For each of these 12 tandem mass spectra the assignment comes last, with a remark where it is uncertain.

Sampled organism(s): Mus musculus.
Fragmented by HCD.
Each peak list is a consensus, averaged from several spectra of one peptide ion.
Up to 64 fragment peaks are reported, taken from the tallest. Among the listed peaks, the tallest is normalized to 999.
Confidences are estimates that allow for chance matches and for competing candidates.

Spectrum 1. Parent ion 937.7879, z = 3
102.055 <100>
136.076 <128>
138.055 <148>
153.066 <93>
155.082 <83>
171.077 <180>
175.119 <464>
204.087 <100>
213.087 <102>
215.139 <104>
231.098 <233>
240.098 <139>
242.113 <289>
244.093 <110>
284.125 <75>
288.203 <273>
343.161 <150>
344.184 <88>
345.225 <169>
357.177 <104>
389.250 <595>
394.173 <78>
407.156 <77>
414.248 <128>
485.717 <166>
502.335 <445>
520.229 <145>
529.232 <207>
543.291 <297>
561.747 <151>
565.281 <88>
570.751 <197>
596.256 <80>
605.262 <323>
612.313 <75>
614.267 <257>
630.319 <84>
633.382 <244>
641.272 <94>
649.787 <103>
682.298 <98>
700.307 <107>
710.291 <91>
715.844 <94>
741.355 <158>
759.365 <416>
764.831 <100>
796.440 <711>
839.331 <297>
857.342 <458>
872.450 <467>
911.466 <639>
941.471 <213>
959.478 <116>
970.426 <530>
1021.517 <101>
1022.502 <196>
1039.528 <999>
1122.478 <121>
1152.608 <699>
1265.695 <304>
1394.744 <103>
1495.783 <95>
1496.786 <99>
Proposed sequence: [iTRAQ4plex]-TVS[Phospho]ESELSTSATELLQDYMLTLR
Match probability: 98%
Ion assignments:
immonium E 102.055
immonium Y 136.076
y1 175.119
int. TE-H2O 213.087
int. LT 215.139
int. TE 231.098
int. QD 244.093
y2 288.203
int. TEL 344.184
b2 345.225
int. LQD 357.177
y3 389.250
int. QDY 407.156
b3-H3PO4 414.248
y4 502.335
b4-H3PO4 543.291
b5-H3PO4 630.319
y5 633.382
b4 641.272
b5-H2O 710.291
b6-H3PO4 759.365
y6 796.440
b6-H2O 839.331
b6 857.342
b7-H3PO4 872.450
y7 911.466
b8-H3PO4 959.478
b7 970.426
y8-H2O 1021.517
y8-NH3 1022.502
y8 1039.528
y9 1152.608
y10 1265.695
y11 1394.744
y12 1495.783
y12+i 1496.786

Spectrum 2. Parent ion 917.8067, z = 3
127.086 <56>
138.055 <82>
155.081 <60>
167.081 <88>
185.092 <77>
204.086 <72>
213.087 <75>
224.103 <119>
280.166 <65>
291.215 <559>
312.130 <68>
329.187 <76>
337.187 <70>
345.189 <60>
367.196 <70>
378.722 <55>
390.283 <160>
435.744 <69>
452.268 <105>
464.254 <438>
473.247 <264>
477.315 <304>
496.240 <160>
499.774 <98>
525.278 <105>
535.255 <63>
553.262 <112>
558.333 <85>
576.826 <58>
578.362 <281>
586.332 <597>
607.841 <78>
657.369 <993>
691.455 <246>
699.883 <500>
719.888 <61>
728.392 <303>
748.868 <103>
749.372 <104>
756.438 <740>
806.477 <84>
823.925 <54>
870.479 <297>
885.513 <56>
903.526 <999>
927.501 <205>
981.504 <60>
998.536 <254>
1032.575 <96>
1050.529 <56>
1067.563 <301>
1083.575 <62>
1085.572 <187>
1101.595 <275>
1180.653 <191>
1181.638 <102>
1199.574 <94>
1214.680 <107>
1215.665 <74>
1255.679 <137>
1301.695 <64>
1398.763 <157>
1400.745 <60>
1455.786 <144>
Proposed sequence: [iTRAQ4plex]-AEQLAVNGASLGPSIS[Phospho]EPDLTSVK[iTRAQ4plex]
Match probability: 98%
Ion assignments:
int. GP-CO 127.086
int. GP 155.081
int. PS-H2O 167.081
int. PS 185.092
int. PD 213.087
y1 291.215
int. GASL 329.187
b2 345.189
y2 390.283
y7²⁺ 452.268
b3 473.247
y3 477.315
a4 558.333
y4 578.362
b4 586.332
y10-H3PO4²⁺ 607.841
b5 657.369
y12-H3PO4²⁺ 699.883
y13-H3PO4²⁺ 728.392
y12²⁺ 748.868
y12²⁺+i 749.372
b6 756.438
y6 806.477
b7 870.479
y7-H2O 885.513
y7 903.526
b8 927.501
b9-NH3 981.504
b9 998.536
y8 1032.575
b10-H2O 1067.563
b10 1085.572
y9-H3PO4 1101.595
b11-H2O 1180.653
b11-NH3 1181.638
y9 1199.574
y10-H3PO4 1214.680
y10-H3PO4+i 1215.665
b12 1255.679
y12-H3PO4 1398.763
y13-H3PO4 1455.786

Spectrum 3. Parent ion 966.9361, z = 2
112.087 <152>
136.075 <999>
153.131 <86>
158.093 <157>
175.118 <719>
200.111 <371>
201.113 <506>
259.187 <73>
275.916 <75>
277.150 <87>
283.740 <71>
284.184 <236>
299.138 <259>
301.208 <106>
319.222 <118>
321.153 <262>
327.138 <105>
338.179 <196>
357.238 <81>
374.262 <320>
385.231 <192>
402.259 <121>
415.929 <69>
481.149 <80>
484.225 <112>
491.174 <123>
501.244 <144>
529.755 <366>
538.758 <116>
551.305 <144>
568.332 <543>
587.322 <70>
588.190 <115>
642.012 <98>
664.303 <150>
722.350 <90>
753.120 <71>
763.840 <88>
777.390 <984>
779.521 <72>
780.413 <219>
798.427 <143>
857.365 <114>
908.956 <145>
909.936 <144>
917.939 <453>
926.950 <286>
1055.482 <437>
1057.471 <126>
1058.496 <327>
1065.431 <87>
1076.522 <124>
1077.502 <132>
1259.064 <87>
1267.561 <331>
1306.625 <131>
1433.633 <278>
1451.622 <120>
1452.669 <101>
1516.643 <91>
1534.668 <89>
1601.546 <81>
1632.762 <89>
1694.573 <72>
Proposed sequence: [iTRAQ4plex]-RTPS[Phospho]PDYDLYYYR
Match probability: 98%
Ion assignments:
immonium R-NH3 112.087
immonium Y 136.075
y1-NH3 158.093
y1 175.118
int. LY 277.150
int. YY-CO 299.138
b1 301.208
y2-NH3 321.153
int. YY 327.138
y2 338.179
a2 374.262
b2-NH3 385.231
b2 402.259
y3-NH3 484.225
int. PDYD 491.174
y3 501.244
b8-H3PO4²⁺ 529.755
b4-H3PO4 568.332
y4 664.303
y5 777.390
b6-H3PO4 780.413
precursor-H3PO4²⁺ 917.939
y7 1055.482
b8-H3PO4 1058.496
y9 1267.561
y11-H3PO4 1433.633
y12-H3PO4 1534.668

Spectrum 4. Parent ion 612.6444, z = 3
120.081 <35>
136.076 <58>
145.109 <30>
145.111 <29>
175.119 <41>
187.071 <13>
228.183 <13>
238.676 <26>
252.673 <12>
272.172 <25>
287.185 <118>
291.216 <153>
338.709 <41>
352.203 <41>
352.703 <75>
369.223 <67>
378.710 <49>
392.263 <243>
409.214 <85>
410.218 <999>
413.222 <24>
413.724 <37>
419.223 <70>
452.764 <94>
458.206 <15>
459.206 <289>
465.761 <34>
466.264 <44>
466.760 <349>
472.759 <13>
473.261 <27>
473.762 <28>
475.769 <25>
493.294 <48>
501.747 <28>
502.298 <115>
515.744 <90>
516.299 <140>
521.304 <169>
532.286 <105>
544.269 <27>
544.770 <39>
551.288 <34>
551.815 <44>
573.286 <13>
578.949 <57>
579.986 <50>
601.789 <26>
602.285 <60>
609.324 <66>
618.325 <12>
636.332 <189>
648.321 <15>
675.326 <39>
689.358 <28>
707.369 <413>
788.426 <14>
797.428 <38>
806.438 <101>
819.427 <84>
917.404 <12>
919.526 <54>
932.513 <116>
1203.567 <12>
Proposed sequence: [iTRAQ4plex]-SK[iTRAQ4plex]S[Phospho]MDLVADETK[iTRAQ4plex]
Match probability: 60%
Other candidates: [iTRAQ4plex]-S[Phospho]K[iTRAQ4plex]SMDLVADETK[iTRAQ4plex], probability 35%
Ion assignments (first sequence):
tag ion 145.109
int. AD 187.071
b2²⁺ 252.673
b3-H3PO4²⁺ 287.185
y1 291.216
b4-H3PO4²⁺ 352.703
y2 392.263
b5-H3PO4²⁺ 410.218
b5²⁺ 459.206
b6-H3PO4²⁺ 466.760
b6²⁺ 515.744
y3 521.304
b8-H3PO4²⁺ 551.815
precursor-H3PO4³⁺ 579.986
b9-H3PO4²⁺ 609.324
y4-H2O 618.325
y4 636.332
y5-H2O 689.358
y5 707.369
y6-H2O 788.426
y6 806.438
b5-H3PO4 819.427
b5 917.404
y7 919.526
b6-H3PO4 932.513

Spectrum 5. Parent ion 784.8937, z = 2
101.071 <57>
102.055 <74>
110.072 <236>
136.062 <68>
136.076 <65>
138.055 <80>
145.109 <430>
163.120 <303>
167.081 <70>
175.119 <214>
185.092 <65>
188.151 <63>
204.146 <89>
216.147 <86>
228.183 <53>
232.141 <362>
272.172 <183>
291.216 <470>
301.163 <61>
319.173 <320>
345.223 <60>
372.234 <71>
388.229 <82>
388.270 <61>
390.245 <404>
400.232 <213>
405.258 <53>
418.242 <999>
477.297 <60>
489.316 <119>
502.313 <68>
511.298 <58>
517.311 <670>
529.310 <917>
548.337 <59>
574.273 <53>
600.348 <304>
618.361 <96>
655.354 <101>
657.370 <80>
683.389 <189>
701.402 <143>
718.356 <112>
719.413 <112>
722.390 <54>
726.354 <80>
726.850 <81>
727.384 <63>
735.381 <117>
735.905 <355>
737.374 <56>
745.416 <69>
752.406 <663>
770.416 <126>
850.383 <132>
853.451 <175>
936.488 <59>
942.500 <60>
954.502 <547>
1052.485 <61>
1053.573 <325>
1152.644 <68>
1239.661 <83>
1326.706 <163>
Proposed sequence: [iTRAQ4plex]-SSVVTTPGS[Phospho]PSLGR
Match probability: 98%
Ion assignments:
tag ion 145.109
int. PS-H2O 167.081
y1 175.119
int. PS 185.092
a1 204.146
b1 232.141
b2-H2O 301.163
b2 319.173
y3 345.223
a3 390.245
b3-H2O 400.232
b3 418.242
a4 489.316
y5-H2O 511.298
b4 517.311
y5 529.310
b5-H2O 600.348
b5 618.361
y7-H3PO4 655.354
b6-H2O 701.402
b6 719.413
precursor-H3PO4²⁺ 735.905
y8-H3PO4 752.406
y8 850.383
y9-H3PO4 853.451
b9-H3PO4 942.500
y10-H3PO4 954.502
y10 1052.485
y11-H3PO4 1053.573
y12-H3PO4 1152.644
b12-H3PO4 1239.661

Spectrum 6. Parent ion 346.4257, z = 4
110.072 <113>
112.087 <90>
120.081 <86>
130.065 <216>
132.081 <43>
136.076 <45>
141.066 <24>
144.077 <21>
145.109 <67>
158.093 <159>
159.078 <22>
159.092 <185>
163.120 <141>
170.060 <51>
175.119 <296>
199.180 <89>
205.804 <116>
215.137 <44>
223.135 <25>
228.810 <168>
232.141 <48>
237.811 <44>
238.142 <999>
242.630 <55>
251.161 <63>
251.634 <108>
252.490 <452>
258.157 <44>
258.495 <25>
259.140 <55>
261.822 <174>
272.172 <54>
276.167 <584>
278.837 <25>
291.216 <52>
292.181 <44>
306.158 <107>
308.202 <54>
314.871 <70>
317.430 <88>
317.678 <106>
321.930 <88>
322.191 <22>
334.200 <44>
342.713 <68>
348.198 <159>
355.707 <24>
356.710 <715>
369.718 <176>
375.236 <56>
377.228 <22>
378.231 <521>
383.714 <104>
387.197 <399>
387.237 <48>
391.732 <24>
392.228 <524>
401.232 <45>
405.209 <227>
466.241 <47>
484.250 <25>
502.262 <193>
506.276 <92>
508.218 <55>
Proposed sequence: [iTRAQ4plex]-RRWS[Phospho]APETR
Match probability: 99%
Ion assignments:
immonium R-NH3 112.087
tag ion 145.109
y1-NH3 158.093
immonium W 159.092
y1 175.119
b3³⁺ 215.137
y4-H2O²⁺ 242.630
y4²⁺ 251.634
y2-H2O 258.157
y2-NH3 259.140
y2 276.167
precursor-H3PO4⁴⁺ 321.930
b4-H3PO4²⁺ 356.710
y3-H2O 387.197
b5-H3PO4²⁺ 392.228
y3 405.209
y4-H2O 484.250
y4 502.262

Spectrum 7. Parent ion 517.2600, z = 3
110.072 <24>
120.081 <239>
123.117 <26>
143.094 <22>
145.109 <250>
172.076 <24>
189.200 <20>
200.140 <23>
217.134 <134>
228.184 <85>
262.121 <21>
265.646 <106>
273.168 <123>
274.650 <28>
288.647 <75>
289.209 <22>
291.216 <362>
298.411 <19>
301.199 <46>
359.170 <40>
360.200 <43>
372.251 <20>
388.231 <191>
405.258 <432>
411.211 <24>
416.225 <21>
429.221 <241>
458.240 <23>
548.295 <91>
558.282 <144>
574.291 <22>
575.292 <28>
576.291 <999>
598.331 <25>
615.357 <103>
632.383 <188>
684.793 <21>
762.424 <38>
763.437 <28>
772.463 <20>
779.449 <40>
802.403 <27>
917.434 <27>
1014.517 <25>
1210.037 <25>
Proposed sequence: [iTRAQ4plex]-QSS[Phospho]FPFNLNK[iTRAQ4plex]
Match probability: 98%
Ion assignments:
immonium F 120.081
tag ion 145.109
int. FN 262.121
b1 273.168
y1 291.216
int. PFN 359.170
b2 360.200
y2-NH3 388.231
y2 405.258
b3-H3PO4 429.221
b4-H3PO4 576.291
y4-NH3 615.357
y4 632.383
y5-NH3 762.424
y5-NH3+i 763.437
y5 779.449

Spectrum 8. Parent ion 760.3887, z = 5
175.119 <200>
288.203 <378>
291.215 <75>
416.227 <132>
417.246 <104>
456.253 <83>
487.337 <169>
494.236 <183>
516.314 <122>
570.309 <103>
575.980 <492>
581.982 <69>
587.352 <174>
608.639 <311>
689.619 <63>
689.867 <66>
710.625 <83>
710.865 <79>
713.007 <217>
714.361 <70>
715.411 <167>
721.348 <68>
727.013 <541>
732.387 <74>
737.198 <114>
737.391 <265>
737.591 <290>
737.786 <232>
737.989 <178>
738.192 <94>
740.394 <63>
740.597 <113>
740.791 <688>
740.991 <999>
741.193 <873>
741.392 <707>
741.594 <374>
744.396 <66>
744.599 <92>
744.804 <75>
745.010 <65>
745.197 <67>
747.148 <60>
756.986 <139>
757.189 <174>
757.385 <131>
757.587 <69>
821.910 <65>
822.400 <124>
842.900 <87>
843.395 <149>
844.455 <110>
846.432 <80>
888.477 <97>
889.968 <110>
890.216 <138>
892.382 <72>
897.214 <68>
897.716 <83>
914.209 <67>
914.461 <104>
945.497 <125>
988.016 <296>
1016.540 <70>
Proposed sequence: [iTRAQ4plex]-GVDRRNS[Phospho]QEVK[iTRAQ4plex]ADAEAGK[iTRAQ4plex]EQTATEQAVEIR
Match probability: 85%
Other candidates: something unlisted, probability 15%
Ion assignments:
y1 175.119
y2 288.203
b3 416.227
y3 417.246
b7-H3PO4²⁺ 456.253
y4 516.314
y5 587.352
b13³⁺ 608.639
y6 715.411
precursor-H3PO4⁵⁺ 740.791
precursor-H3PO4⁵⁺+i 740.991
precursor-H3PO4⁵⁺+2i 741.193
precursor-H3PO4⁵⁺+3i 741.392
precursor-NH3⁵⁺ 756.986
precursor-NH3⁵⁺+i 757.189
precursor-NH3⁵⁺+2i 757.385
precursor-NH3⁵⁺+3i 757.587
y7 844.455
b12-NH3²⁺ 846.432
y8 945.497
y17²⁺ 988.016
y9 1016.540

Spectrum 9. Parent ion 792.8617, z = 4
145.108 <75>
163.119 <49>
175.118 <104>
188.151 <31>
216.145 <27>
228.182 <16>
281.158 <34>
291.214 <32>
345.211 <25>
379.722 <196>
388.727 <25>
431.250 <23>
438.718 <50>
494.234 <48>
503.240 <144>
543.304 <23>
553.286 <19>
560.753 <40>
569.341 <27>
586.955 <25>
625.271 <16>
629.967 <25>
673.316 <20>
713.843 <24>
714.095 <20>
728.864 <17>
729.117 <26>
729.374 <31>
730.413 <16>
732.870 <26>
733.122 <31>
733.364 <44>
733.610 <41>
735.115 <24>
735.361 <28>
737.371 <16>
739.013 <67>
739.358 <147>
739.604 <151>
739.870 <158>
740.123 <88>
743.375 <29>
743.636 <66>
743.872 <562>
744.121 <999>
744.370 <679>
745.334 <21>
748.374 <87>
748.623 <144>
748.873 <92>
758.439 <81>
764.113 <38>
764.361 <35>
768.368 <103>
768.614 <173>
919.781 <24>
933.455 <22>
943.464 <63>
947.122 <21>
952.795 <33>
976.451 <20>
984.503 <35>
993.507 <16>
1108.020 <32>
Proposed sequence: [iTRAQ4plex]-AGGSK[iTRAQ4plex]S[Phospho]PTEEK[iTRAQ4plex]PAS[Phospho]EDEWERTER
Match probability: 60%
Other candidates: [iTRAQ4plex]-AGGSK[iTRAQ4plex]S[Phospho]PT[Phospho]EEK[iTRAQ4plex]PASEDEWERTER, probability 25%; something unlisted, probability 15%
Ion assignments (first sequence):
tag ion 145.108
y1 175.118
a1 188.151
b1 216.145
y4²⁺ 281.158
b5²⁺ 345.211
b6-H3PO4²⁺ 379.722
y6²⁺ 438.718
y7-H2O²⁺ 494.234
y7²⁺ 503.240
y4-H2O 543.304
y8²⁺ 560.753
y9²⁺ 625.271
b6-H3PO4 758.439
precursor-H3PO4⁴⁺ 768.368
precursor-H3PO4⁴⁺+i 768.614
y17-H3PO4²⁺ 1108.020

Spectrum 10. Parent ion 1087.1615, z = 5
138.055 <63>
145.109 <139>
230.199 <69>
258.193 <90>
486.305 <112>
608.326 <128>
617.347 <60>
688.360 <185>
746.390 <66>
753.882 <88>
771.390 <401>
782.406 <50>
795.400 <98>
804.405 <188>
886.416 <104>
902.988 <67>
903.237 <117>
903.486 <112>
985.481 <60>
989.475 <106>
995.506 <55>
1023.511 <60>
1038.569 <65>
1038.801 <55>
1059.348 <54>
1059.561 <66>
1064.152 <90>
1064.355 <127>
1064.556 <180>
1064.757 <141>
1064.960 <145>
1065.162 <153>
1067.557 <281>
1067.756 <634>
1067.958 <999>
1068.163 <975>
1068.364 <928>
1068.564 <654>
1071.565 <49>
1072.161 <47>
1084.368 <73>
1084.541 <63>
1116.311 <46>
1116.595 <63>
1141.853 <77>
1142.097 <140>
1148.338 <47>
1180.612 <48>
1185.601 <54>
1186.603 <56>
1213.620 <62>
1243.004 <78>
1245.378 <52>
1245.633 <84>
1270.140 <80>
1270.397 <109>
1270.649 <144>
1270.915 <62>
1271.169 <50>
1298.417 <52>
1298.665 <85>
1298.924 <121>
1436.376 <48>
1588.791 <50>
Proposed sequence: [iTRAQ4plex]-IVEMEQDNK[iTRAQ4plex]MTPGNLGIVFGPTLLRPRPTDATVSLS[Phospho]SLVDYPHQAR
Match probability: 35%
Other candidates: [iTRAQ4plex]-IVEMEQDNK[iTRAQ4plex]MTPGNLGIVFGPTLLRPRPTDATVS[Phospho]LSSLVDYPHQAR, probability 20%; [iTRAQ4plex]-IVEMEQDNK[iTRAQ4plex]MTPGNLGIVFGPTLLRPRPT[Phospho]DATVSLSSLVDYPHQAR, probability 10%; [iTRAQ4plex]-IVEMEQDNK[iTRAQ4plex]MTPGNLGIVFGPTLLRPRPTDAT[Phospho]VSLSSLVDYPHQAR, probability 10%; something unlisted, probability 25%
Ion assignments (first sequence):
tag ion 145.109
a1 230.199
b1 258.193
b3 486.305
y5 608.326
b4 617.347
b9²⁺ 688.360
b5 746.390
b10²⁺ 753.882
y6 771.390
b11-H2O²⁺ 795.400
b11²⁺ 804.405
y7 886.416
y8 985.481
b7 989.475
b16²⁺ 1023.511
precursor-H3PO4⁵⁺ 1067.557
precursor-H3PO4⁵⁺+i 1067.756
precursor-H3PO4⁵⁺+2i 1067.958
precursor-H3PO4⁵⁺+3i 1068.163
y10 1185.601
y10+i 1186.603
b21-H2O²⁺ 1271.169

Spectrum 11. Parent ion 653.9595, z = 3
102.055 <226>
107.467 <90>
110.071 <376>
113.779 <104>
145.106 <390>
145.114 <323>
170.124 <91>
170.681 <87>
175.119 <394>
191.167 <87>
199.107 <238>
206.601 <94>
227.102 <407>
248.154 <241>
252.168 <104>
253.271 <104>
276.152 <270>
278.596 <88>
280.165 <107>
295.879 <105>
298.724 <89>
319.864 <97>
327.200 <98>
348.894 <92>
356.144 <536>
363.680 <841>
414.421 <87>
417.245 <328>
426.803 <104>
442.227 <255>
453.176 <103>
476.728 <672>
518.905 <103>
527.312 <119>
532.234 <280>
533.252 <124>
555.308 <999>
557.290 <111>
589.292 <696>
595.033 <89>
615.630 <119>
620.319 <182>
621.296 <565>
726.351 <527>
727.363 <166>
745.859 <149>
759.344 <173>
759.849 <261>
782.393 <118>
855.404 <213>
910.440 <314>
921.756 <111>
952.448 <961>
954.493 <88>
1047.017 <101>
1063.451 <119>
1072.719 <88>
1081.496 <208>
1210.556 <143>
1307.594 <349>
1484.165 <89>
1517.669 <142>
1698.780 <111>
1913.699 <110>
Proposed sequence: [iTRAQ4plex]-MPS[Phospho]IPEEPEHGDLER
Match probability: 99%
Ion assignments:
immonium E 102.055
immonium H 110.071
y1 175.119
int. PE-CO 199.107
int. PE 227.102
a1 248.154
b1 276.152
int. PEE 356.144
y6²⁺ 363.680
y3 417.245
b3-H3PO4 442.227
y8²⁺ 476.728
y9-H2O²⁺ 532.234
b4-H3PO4 555.308
y5 589.292
precursor-H3PO4³⁺ 621.296
y6 726.351
y6+i 727.363
y7 855.404
b7-H3PO4 910.440
y8 952.448
y9 1081.496
y10 1210.556
y11 1307.594

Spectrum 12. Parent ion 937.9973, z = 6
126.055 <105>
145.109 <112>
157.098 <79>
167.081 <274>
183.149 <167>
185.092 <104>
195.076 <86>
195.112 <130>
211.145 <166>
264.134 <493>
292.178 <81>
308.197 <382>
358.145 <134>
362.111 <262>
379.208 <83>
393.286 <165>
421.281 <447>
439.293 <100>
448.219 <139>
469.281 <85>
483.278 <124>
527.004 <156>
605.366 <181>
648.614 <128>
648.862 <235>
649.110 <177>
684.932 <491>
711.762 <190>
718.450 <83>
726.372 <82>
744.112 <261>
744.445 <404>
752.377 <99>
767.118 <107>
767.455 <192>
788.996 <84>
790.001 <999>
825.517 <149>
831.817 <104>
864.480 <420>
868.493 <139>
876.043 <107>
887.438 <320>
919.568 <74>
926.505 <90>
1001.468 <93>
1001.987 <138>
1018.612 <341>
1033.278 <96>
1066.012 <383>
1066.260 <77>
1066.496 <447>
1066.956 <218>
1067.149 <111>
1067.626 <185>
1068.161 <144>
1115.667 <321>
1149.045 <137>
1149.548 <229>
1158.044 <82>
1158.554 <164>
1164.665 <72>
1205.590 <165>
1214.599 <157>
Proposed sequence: [iTRAQ4plex]-FSPFEGFRPSPGPPEPMEPSLPPLLPSPPS[Phospho]PPPTSTAPLPIRPPSGTK[iTRAQ4plex]K[iTRAQ4plex]
Match probability: 45%
Other candidates: [iTRAQ4plex]-FSPFEGFRPSPGPPEPMEPSLPPLLPS[Phospho]PPSPPPTSTAPLPIRPPSGTK[iTRAQ4plex]K[iTRAQ4plex], probability 35%; [iTRAQ4plex]-FSPFEGFRPSPGPPEPMEPS[Phospho]LPPLLPSPPSPPPTSTAPLPIRPPSGTK[iTRAQ4plex]K[iTRAQ4plex], probability 5%
Ion assignments (first sequence):
tag ion 145.109
int. SP-CO 157.098
int. SP-H2O 167.081
int. LP-CO 183.149
int. SP 185.092
int. PP 195.112
int. LP 211.145
b1 292.178
int. LPP 308.197
int. EPM 358.145
int. PPS[Phospho] 362.111
b2 379.208
int. LPPL 421.281
y12³⁺ 527.004
int. PSLPPL 605.366
y10²⁺ 684.932
y18³⁺ 711.762
y19³⁺ 744.112
y19³⁺+i 744.445
b5 752.377
y12²⁺ 790.001
y13²⁺ 825.517
y22³⁺ 864.480
y14²⁺ 876.043
b15²⁺ 887.438
y15²⁺ 919.568
y17²⁺ 1018.612
b18²⁺ 1066.012
y18²⁺ 1067.149
y19²⁺ 1115.667
b20-H2O²⁺ 1149.045
b20-NH3²⁺ 1149.548
b20²⁺ 1158.044
b20²⁺+i 1158.554
b21-H2O²⁺ 1205.590
b21²⁺ 1214.599